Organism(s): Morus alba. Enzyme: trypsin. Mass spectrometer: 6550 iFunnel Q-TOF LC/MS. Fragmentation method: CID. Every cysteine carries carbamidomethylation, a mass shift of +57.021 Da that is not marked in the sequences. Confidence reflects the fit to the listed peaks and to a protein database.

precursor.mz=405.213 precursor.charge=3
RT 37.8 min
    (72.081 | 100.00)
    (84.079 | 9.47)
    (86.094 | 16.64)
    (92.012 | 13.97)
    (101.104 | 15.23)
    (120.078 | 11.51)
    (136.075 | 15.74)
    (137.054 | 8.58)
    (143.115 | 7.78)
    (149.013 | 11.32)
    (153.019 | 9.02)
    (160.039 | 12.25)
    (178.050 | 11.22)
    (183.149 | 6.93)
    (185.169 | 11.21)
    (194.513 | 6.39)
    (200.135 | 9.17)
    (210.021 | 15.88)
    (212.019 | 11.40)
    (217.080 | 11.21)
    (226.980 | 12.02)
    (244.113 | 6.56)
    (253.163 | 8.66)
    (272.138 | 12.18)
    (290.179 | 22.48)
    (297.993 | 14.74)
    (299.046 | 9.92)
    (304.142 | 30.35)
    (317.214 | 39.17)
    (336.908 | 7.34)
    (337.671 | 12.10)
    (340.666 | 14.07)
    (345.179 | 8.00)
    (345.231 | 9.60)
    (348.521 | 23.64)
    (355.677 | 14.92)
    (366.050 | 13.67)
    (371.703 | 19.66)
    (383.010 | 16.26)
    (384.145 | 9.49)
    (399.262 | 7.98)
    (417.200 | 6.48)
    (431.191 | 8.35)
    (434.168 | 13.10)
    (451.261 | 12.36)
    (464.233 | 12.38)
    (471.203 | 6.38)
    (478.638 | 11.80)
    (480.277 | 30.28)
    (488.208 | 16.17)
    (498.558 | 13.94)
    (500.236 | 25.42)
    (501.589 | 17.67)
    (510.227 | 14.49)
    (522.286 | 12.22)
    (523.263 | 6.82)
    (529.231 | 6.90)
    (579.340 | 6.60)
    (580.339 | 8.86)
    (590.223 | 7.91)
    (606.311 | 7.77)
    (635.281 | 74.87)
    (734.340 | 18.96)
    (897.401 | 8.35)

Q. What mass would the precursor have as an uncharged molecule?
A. 1212.617 Da, from (m/z − 1.00728) × 3.

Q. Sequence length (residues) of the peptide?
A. 10 residues.

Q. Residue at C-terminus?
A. The residue is lysine (K).

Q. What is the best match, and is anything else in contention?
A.
- DRESFVYVAK, probable, 95%

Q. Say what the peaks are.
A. 317.214 is y(3) +VAK, 480.277 is y(4) +Y, 579.340 is y(5) +V, 290.179 is y(5) 2+, 272.138 is b(2) +DR, 488.208 is b(4) +ES, 635.281 is b(5) +F, 734.340 is b(6) +V, 897.401 is b(7) +Y, 200.135 is y(2)-H2O, 384.145 is b(3)-NH3, 72.081 is imm(V), 84.079 is imm(K-NH3), 120.078 is imm(F), 136.075 is imm(Y)

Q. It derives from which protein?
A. 14-3-3-like protein D (L484_004812, W9RKB8, Morus notabilis), residues 4 to 13.

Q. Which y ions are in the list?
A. y3, y4 and y5.